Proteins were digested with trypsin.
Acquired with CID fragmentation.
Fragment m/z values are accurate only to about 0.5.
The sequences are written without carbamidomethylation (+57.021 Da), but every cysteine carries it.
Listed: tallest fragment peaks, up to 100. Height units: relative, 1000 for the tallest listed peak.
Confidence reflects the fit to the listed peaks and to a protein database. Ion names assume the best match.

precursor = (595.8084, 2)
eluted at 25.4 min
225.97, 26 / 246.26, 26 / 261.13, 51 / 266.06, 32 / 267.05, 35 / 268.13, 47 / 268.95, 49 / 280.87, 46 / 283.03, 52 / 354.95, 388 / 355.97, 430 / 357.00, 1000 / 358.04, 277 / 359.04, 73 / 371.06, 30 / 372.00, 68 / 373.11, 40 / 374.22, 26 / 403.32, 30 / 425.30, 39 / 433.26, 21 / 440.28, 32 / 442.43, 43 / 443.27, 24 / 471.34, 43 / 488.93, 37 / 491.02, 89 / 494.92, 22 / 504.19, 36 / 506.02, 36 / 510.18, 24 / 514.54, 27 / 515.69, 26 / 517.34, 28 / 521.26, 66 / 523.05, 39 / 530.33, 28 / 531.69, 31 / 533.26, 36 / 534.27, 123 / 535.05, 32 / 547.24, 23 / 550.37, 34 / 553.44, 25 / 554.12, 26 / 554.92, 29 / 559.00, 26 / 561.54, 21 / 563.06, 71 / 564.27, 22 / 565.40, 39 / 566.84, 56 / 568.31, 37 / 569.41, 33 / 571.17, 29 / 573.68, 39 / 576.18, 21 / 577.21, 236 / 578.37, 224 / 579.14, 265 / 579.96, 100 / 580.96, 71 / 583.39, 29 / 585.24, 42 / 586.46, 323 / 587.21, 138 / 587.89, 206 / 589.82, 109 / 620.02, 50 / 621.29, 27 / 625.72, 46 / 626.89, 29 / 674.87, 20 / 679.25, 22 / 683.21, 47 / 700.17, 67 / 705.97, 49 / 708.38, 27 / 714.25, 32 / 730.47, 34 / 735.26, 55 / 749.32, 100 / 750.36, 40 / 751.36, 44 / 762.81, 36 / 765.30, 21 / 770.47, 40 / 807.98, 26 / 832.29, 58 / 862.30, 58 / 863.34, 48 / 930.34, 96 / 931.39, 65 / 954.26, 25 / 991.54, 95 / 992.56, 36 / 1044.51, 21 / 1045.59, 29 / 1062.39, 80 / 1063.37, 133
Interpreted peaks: 261.13: y2 | 491.02: y4 | 749.32: y6 | 862.30: y7 | 991.54: y8 | 1062.39: y9 | 571.17: b5 | 700.17: b6 | 930.34: b8 | 683.21: b6-NH3 | 586.46: precursor-H2O++ | 750.36: y6 13C | 931.39: b8 13C | 992.56: y8 13C
Candidate: KAEIEEMVNK (very high)
Molecular formula: C50H87N13O18S
Precursor mass error: +0.8 ppm
Explained intensity: 16%
Bonds covered: 7 of 9
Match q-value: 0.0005
Precursor neutral mass: 1189.602 Da